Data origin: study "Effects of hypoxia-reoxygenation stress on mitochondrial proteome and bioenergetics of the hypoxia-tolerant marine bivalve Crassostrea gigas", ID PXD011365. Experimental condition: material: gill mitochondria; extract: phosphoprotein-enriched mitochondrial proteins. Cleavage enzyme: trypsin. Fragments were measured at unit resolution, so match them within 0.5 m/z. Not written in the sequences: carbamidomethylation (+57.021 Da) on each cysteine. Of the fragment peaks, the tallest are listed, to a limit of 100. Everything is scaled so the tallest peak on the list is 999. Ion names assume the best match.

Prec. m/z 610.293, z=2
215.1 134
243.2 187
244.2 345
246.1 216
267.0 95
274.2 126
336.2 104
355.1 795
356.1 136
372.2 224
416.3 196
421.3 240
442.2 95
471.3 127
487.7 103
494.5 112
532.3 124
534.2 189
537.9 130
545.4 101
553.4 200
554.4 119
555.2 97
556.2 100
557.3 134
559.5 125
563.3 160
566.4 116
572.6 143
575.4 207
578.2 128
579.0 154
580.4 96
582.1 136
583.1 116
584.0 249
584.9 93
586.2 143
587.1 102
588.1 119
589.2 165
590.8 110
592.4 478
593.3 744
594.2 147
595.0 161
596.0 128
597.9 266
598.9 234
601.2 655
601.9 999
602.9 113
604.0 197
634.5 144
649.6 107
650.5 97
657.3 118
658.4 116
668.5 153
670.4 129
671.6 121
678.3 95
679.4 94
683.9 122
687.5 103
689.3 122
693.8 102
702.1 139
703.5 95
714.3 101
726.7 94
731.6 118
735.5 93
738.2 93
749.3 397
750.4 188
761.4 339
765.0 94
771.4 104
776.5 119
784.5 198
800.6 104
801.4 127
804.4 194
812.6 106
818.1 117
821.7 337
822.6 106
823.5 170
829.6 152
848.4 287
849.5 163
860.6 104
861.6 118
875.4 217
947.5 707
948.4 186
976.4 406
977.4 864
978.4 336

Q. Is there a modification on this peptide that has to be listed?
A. No, none.

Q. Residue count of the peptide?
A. 11 residues long.

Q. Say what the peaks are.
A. 244.2 (y2 +PK), 416.3 (y4 +GD), 563.3 (y5 +F), 634.5 (y6 +A), 749.3 (y7 +D), 848.4 (y8 +V), 977.4 (y9 +E), 243.2 (b2 +LE), 372.2 (b3 +E), 471.3 (b4 +V), 586.2 (b5 +D), 657.3 (b6 +A), 804.4 (b7 +F), 976.4 (b9 +GD), 215.1 (a2), 601.2 (prec-H2O++), 750.4 (y7 iso1), 849.5 (y8 iso1), 978.4 (y9 iso1)

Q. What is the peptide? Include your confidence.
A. LEEVDAFGDPK - 0.99

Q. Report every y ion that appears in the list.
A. y2, y4, y5, y6, y7, y8 and y9.

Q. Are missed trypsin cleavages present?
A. None present.

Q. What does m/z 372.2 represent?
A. The peak at m/z 372.2 is b3: the first 3 residues (LEE), charge 1+.